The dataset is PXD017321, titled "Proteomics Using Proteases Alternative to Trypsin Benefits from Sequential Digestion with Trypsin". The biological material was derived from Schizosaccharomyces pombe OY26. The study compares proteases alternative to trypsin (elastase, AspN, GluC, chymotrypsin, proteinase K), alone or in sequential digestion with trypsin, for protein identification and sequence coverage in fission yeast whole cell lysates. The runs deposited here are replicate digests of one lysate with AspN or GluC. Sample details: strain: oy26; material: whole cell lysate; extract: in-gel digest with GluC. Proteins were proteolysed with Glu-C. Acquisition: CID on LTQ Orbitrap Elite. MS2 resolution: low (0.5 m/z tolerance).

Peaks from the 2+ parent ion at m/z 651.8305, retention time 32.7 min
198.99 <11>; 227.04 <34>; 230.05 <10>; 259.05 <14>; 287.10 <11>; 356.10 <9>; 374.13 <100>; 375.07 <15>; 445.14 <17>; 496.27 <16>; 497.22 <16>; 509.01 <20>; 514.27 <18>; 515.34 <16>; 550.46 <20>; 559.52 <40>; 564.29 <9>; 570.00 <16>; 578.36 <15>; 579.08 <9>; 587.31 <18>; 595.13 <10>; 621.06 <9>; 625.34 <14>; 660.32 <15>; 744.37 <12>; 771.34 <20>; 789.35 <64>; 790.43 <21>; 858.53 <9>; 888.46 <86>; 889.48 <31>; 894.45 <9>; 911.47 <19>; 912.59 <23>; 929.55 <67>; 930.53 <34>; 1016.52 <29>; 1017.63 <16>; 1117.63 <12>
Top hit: NATKVEKSAPEE
Estimated probability: 99%
Mods: none
Chemical formula: C54H91N15O22
Precursor mass error: +0.1 ppm
Share of listed intensity explained: 78%
Backbone bonds with an ion: 8 of 11
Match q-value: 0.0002
Protein match: Ribosome-associated protein oga1 (oga1, O42914)
Protein's organism: Schizosaccharomyces pombe
Annotated peaks: 374.13 [y(3)] | 445.14 [y(4)] | 660.32 [y(6)] | 789.35 [y(7)] | 888.46 [y(8)] | 1016.52 [y(9)] | 509.01 [y(9)(2+)] | 1117.63 [y(10)] | 559.52 [y(10)(2+)] | 287.10 [b(3)] | 514.27 [b(5)] | 858.53 [b(8)] | 929.55 [b(9)] | 578.36 [b(11)(2+)] | 356.10 [y(3)-18] | 550.46 [y(10)-18(2+)] | 496.27 [b(5)-18] | 625.34 [b(6)-18] | 911.47 [b(9)-18] | 259.05 [a(3) or y(2)-18] | 771.34 [b(7) or y(7)-18] | 375.07 [y(3) M+1] | 790.43 [y(7) M+1] | 889.48 [y(8) M+1] | 930.53 [b(9) M+1] | 1017.63 [y(9) M+1]